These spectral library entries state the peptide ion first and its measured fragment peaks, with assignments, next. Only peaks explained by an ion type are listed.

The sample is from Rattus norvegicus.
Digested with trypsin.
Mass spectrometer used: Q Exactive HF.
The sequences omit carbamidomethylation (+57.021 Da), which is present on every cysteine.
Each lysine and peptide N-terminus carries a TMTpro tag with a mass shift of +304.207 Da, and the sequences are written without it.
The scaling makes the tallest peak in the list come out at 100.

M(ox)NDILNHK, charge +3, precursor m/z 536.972
110.0713 98 imm H
305.2146 35 whole tag
451.3202 100 y1
452.2501 11 b1
513.3109 30 y6-H2O++
566.2927 9 b2
588.3792 74 y2
617.3218 73 b3-CH4SO
681.3198 60 b3
685.3962 15 y3-NH3
702.4213 49 y3
730.4064 32 b4-CH4SO
794.4037 28 b4
815.5048 10 y4
843.4900 6 b5-CH4SO
Confidence in the match: almost certain

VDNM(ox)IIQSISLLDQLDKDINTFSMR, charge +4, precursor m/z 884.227
120.0808 48 imm F
175.1190 11 y1
201.1234 7 internal SI
216.0980 10 internal QS
305.2146 13 whole tag
404.2831 18 b1
519.3102 7 b2
633.3533 34 b3
716.3896 8 b4-CH4SO
755.3525 7 y6
780.3880 100 b4
865.4789 8 a5
868.4349 15 y7
893.4729 53 b5
943.9846 16 y13++
1006.5569 22 b6
1203.6349 9 b8-H2O
1221.6467 10 b8
1415.7683 16 y9
1530.7935 14 y10
1643.8748 12 y11
1754.9092 11 y12-NH3
1771.9331 23 y12
2000.0449 29 y14
2113.1311 12 y15
2200.1619 47 y16
2313.2522 10 y17
2400.2759 21 y18
2511.3125 22 y19-NH3
2528.3335 16 y19
2641.4226 6 y20
Confidence in the match: almost certain